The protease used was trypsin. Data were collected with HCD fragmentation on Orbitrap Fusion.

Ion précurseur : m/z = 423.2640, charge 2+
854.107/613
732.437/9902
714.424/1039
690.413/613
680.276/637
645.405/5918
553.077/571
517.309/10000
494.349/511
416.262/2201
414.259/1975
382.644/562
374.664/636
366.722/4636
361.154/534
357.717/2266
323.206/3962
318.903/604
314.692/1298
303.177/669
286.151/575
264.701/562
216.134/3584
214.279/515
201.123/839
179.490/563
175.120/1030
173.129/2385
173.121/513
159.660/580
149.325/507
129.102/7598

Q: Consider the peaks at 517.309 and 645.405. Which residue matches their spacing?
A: The distance between the peaks is 128.096, which fits the residue mass of lysine (K), 128.095.

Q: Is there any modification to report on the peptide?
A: None.

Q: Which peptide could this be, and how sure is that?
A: ISKTLQR [high, 98%]

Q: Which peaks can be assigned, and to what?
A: [(175.12, "y1"), (303.18, "y2"), (416.26, "y3"), (517.31, "y4"), (645.41, "y5"), (323.21, "y5 2+"), (732.44, "y6"), (366.72, "y6 2+"), (201.12, "b2"), (286.15, "y2-NH3"), (314.69, "y5-NH3 2+"), (714.42, "y6-H2O"), (357.72, "y6-H2O 2+"), (173.13, "a2"), (414.26, "prec-H2O 2+"), (216.13, "internal SK")]

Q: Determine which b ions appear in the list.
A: b2.

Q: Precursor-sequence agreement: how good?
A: +0.5 ppm, based on a calculated m/z of 423.2638.